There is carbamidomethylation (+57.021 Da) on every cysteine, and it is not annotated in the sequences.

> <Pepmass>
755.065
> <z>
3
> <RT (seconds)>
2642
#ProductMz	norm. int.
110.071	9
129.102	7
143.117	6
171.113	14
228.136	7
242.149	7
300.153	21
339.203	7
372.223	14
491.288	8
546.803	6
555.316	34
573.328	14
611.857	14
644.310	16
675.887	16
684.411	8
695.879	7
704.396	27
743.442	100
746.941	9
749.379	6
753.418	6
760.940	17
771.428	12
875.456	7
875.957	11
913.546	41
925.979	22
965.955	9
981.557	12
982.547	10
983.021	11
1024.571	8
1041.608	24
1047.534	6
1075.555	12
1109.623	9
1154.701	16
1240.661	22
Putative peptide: LGELTMQLHPVADSSPAGAQIK 0.90
Matched intensity: 26% | Backbone bonds with an ion: 8 of 21 | Organism: Homo sapiens | Neutral mass: 2262.173 Da
Annotation:
mz,ion
110.071,imm(H)
129.102,y1-H2O
143.117,a2
171.113,b2
300.153,b3
684.411,y7
753.418,y8-H2O
771.428,y8
875.456,y17++
875.957,y17++ 13C
925.979,y18++
1075.555,y21++
1240.661,y13

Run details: Sampled organism(s): Homo sapiens. Enzymatic digestion was performed using trypsin. MS/MS on Q Exactive Plus, fragmentation by HCD.